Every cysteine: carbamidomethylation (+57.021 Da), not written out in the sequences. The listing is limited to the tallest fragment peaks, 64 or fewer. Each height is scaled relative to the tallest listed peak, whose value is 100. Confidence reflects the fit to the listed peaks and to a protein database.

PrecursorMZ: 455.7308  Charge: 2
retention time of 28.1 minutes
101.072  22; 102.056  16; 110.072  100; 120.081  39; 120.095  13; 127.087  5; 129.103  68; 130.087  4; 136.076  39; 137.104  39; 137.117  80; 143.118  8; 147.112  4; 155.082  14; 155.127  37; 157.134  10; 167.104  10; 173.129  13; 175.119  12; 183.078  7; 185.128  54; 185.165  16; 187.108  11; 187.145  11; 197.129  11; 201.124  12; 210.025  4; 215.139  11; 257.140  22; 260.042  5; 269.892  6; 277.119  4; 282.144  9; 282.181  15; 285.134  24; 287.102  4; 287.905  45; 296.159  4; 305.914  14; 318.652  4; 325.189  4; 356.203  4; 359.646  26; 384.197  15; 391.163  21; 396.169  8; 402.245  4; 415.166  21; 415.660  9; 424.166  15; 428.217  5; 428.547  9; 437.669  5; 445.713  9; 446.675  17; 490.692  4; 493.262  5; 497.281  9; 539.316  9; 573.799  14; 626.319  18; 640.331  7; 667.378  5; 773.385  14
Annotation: 102.056 (immonium E), 110.072 (immonium H), 120.081 (immonium F), 129.103 (y1-18), 130.087 (y1-17), 147.112 (y1), 257.140 (a2), 285.134 (b2), 396.169 (b3-18), 497.281 (y4), 626.319 (y5), 773.385 (y6)
Best hit: HFEHVNK (confidence 95%)
Modified residues: none
Chemical formula: C41H59N13O11
Calculated monoisotopic mass: 909.4457 Da
Bond coverage: 4 of 6
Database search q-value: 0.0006

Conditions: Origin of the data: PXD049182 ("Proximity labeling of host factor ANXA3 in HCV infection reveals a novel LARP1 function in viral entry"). The study looks for host proteins near annexin A3 (ANXA3) in hepatitis C virus-infected hepatoma cells, using BioID2 proximity labeling with SILAC quantification. ANXA3-BioID2 or BioID2-only cells, HCV-infected or uninfected, were biotin-labeled. The sample: organism: Homo sapiens; hepatitis C virus; strain: Huh7.5; material: cell lysate streptavidin pull-down; extract: biotinylated proteins, streptavidin enrichment, in-gel trypsin digest. Digested with trypsin. Acquisition details: instrument Q Exactive, fragmentation HCD.